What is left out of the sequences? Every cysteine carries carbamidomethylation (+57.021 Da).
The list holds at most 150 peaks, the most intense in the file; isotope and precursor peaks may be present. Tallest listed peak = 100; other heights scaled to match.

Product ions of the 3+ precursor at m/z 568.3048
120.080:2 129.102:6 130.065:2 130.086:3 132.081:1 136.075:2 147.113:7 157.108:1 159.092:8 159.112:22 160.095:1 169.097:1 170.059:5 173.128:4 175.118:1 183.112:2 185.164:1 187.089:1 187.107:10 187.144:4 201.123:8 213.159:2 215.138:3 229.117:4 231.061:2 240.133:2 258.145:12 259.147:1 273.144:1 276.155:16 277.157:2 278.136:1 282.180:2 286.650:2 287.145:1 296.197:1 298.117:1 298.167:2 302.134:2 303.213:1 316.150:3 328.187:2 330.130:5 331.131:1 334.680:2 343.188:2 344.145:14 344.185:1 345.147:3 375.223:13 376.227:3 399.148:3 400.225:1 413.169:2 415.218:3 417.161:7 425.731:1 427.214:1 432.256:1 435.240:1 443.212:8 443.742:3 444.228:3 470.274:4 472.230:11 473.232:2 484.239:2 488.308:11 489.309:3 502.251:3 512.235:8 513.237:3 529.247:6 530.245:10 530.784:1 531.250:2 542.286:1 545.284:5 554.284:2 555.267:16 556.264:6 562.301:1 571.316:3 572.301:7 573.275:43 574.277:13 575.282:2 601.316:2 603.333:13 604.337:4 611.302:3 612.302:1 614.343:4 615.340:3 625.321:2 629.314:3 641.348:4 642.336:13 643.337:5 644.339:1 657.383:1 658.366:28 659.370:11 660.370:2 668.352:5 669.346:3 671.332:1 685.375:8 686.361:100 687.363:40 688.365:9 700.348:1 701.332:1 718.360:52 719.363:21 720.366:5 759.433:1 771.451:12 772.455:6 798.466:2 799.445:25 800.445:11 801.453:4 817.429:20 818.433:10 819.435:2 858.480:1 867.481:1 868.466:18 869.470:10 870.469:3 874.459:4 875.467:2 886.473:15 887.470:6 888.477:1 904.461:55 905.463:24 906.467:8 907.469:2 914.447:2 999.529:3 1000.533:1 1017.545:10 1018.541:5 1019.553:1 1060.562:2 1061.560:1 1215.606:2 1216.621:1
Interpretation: RWQ[+0.9840]TLLSVDDLVEK
Probability correct: 99%
Runners-up: none
Precursor mass error: -0.7 ppm
Matched intensity: 83%
Protein's organism: Homo sapiens
Stretches of unproven order: R1-W2
Interpreted peaks:
686.361	b5
904.461	y8
718.360	y6
573.275	b4
687.363	b5 13C
658.366	a5
799.445	b6
905.463	y8 13C
159.112	internal-SV-28
719.363	y6 13C
817.429	y7
868.466	b7-18
555.267	b4-18
276.155	y2
886.473	b7
344.145	internal-DDL
375.223	y3
574.277	b4 13C
603.333	y5
258.145	y2-18
771.451	a6
800.445	b6 13C
659.370	a5 13C
472.230	b3
488.308	y4
187.107	internal-SV
1017.545	y9
869.470	b7-18 13C
818.433	y7 13C
688.365	b5 13C2
159.092	immonium W
201.123	internal-LS
443.212	internal-VDDL
906.467	y8 13C2
417.161	internal-SVDD
147.113	y1
887.470	b7 13C
772.455	a6 13C
129.102	y1-18
668.352	b5-18
1018.541	y9 13C
720.366	y6 13C2
545.284	a4
330.130	internal-VDD
229.117	internal-DL
604.337	y5 13C
801.453	b6 13C2
187.144	internal-TL-28
173.128	internal-LS-28
415.218	internal-LSVD
489.309	y4 13C
130.086	y1-17
215.138	internal-TL
870.469	b7-18 13C2
443.742	b7^2
345.147	internal-DDL 13C
999.529	y9-18
376.227	y3 13C
334.680	b5-18^2
343.188	b2
183.112	internal-LS-18
302.134	internal-SVD
473.232	b3 13C
575.282	b4 13C2
819.435	y7 13C2
1215.606	b10
660.370	a5 13C2
907.469	y8 13C3
231.061	internal-DD
277.157	y2 13C
328.187	internal-DLV
213.159	internal-LV
858.480	a7
278.136	b4-18^2
259.147	y2-18 13C
160.095	immonium W 13C
888.477	b7 13C2
562.301	precursor-18^3
169.097	internal-SV-18
287.145	b4^2
1019.553	y9 13C2
400.225	b6^2
1000.533	y9-18 13C
331.131	internal-VDD 13C
700.348	y6-18
185.164	internal-LV-28
701.332	y6-17

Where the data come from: The sample derives from Homo sapiens. The digesting enzyme was trypsin. Ions fragmented via HCD.